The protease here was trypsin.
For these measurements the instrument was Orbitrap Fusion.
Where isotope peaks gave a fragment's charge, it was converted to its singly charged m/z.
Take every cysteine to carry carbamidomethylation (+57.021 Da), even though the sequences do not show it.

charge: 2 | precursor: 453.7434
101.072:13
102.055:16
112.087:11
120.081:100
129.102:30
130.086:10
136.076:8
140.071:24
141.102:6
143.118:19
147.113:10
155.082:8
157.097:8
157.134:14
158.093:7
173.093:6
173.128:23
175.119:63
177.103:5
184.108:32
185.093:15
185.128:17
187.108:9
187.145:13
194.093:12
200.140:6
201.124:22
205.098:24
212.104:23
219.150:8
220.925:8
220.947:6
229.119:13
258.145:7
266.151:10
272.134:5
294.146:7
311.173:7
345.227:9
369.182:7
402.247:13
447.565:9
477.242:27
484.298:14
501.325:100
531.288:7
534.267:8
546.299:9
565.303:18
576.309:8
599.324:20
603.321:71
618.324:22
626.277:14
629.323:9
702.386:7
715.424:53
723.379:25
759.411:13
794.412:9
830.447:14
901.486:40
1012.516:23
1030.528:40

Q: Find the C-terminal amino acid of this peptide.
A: That is arginine (R).

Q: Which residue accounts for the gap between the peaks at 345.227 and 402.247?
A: The gap amounts to 57.020; the matching residue is glycine (G) at residue mass 57.021.

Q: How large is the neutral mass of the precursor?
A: 905.472 Da, i.e. (m/z − 1.00728) × 2.

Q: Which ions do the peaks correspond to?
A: y1 (175.12); y3 (345.23); y4 (402.25); y6 (546.30); y7 (603.32); y8 (702.39); y9 (759.41); b2 (205.10); y1-NH3 (158.09); a2 (177.10); SGI internal (258.15); imm(R-NH3) (112.09); imm(F) (120.08)

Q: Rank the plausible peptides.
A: FGVGGSGIGR 0.99

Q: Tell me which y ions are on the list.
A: y1, y3, y4, y6, y7, y8 and y9.

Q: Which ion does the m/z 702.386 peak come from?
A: Peak at m/z 702.386, assigned y8: the last 8 residues (VGGSGIGR), charge 1+.